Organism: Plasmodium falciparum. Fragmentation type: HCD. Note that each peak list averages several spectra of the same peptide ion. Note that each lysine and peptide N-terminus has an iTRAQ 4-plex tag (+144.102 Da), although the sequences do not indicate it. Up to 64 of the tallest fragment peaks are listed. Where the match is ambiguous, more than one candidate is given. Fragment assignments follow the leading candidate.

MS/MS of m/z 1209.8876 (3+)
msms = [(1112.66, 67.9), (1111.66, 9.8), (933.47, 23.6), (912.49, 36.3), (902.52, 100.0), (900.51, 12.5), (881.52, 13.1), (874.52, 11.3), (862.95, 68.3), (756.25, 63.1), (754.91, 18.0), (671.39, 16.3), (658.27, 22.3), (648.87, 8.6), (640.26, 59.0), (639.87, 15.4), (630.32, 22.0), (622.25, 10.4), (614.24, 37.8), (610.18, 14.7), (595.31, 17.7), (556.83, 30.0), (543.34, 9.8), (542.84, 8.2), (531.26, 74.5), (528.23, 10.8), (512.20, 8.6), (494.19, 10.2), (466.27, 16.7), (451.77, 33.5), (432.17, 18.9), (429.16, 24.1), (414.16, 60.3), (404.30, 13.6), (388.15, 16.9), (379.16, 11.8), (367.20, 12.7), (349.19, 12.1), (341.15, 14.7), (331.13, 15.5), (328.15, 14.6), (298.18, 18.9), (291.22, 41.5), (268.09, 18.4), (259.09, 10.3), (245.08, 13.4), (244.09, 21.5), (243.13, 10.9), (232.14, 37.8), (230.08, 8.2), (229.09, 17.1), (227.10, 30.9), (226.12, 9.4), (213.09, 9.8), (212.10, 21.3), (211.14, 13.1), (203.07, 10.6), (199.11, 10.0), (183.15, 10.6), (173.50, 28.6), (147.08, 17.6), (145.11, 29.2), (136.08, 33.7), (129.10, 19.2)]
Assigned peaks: 902.52 (b6); 531.26 (b4); 862.95 (b14++); 1112.66 (b8); 756.25 (y6); 232.14 (b1); 912.49 (b15++); 451.77 (b6++); 227.10 (internal-PE); 556.83 (b8++); 145.11 (intact tag); 429.16 (internal-PDTD); 658.27 (y6-H3PO4); 630.32 (b5); 244.09 (y2-H2O); 212.10 (internal-NP); 432.17 (y4-H3PO4); 298.18 (internal-LPS); 754.91 (b12++); 147.08 (y1); 671.39 (internal-PSDVK); 331.13 (y3-H3PO4); 639.87 (b10-H2O++); 341.15 (internal-ENP); 610.18 (internal-PETS[Phospho]D); 328.15 (internal-PET); 245.08 (y2-NH3); 211.14 (internal-PL); 874.52 (a6); 243.13 (internal-EI); 528.23 (internal-PDTDV); 203.07 (internal-SD); 183.15 (internal-PL-CO); 199.11 (internal-PE-CO); 213.09 (internal-PD); 648.87 (b10++)
Potential peptides:
1) SPSDVKPLPSPDTDVPLS[Phospho]SVEIENPETS[Phospho]DQ | low
2) SPSDVKPLPSPDTDVPLSS[Phospho]VEIENPETS[Phospho]DQ | very low
3) SPSDVKPLPSPDTDVPLS[Phospho]SVEIENPET[Phospho]SDQ | very low
4) SPSDVKPLPSPDTDVPLSS[Phospho]VEIENPET[Phospho]SDQ | very low
These differ only in where the modification sits.